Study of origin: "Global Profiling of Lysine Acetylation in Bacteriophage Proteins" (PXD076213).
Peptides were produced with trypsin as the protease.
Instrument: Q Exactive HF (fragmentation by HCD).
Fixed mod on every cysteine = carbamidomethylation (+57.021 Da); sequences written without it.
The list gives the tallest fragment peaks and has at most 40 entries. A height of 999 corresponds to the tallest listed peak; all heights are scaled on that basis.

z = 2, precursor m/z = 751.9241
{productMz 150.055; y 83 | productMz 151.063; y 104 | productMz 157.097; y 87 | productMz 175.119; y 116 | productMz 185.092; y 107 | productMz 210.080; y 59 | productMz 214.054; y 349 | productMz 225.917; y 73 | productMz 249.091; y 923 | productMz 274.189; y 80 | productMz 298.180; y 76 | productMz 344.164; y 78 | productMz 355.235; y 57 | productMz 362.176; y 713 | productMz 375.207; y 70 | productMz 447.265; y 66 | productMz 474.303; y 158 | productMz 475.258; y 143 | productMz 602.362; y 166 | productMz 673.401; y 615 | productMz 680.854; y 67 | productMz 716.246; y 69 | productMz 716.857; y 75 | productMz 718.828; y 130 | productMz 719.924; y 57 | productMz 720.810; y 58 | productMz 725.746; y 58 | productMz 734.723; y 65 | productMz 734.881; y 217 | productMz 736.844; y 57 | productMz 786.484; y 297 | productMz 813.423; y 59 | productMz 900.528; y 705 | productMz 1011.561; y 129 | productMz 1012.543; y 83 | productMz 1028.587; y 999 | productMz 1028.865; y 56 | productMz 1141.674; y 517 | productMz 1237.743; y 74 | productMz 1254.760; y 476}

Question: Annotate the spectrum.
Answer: 1028.587 y(9) | 249.091 b(2) | 362.176 b(3) | 900.528 y(8) | 673.401 y(6) | 1141.674 y(10) | 1254.760 y(11) | 786.484 y(7) | 602.362 y(5) | 474.303 y(4) | 475.258 b(4) | 1011.561 y(9)-NH3 | 175.119 y(1) | 185.092 b(2)-CH4SO | 274.189 y(2) | 344.164 b(3)-H2O | 1237.743 y(11)-NH3 | 447.265 a(4) | 813.423 b(7)-NH3 | 355.235 int LLQ | 719.924 precursor-CH4SO 2+

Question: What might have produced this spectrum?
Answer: TM[Oxidation]LLQNIAQSIVR (99%)